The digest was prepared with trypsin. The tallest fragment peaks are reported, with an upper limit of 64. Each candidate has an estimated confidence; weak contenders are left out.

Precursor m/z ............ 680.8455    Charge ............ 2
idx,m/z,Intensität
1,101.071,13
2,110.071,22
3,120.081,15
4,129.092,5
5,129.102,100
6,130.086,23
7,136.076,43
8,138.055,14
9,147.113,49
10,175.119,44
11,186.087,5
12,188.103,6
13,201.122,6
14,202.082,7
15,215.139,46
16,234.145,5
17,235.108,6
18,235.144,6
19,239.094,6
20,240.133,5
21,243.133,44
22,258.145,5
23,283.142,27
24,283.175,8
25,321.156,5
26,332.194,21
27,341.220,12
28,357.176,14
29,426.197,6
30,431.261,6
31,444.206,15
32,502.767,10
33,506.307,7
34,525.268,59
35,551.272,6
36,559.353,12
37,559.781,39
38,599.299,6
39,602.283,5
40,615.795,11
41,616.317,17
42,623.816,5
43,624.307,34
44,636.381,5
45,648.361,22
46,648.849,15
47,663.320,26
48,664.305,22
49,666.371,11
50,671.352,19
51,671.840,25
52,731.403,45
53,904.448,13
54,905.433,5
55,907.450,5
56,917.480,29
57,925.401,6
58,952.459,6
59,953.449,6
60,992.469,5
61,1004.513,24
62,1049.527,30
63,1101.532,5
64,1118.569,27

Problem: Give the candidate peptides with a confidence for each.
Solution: IENSWGDKVGQK (high)

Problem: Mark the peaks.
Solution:
imm(Q) 101.07
y1-H2O 129.10
y1-NH3 130.09
y1 147.11
int(GQ) 186.09
int(NS) 202.08
a2 215.14
b2 243.13
y2-NH3 258.15
y3 332.19
b3 357.18
b4-H2O 426.20
y4 431.26
b4 444.21
y9(2+) 502.77
y10-NH3(2+) 551.27
y5 559.35
y10(2+) 559.78
y11-NH3(2+) 615.80
y11(2+) 624.31
precursor-H2O(2+) 671.84
y7 731.40
y8 917.48
y9 1004.51
y10-NH3 1101.53
y10 1118.57

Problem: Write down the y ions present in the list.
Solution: y1, y3, y4, y5, y7, y8, y9, y10 and y11.

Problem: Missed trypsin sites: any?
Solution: 1, C-terminal to K8.

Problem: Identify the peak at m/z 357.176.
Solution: Ion: b3. m/z: 357.176. Corresponds to the first 3 residues (IEN), charge 1+.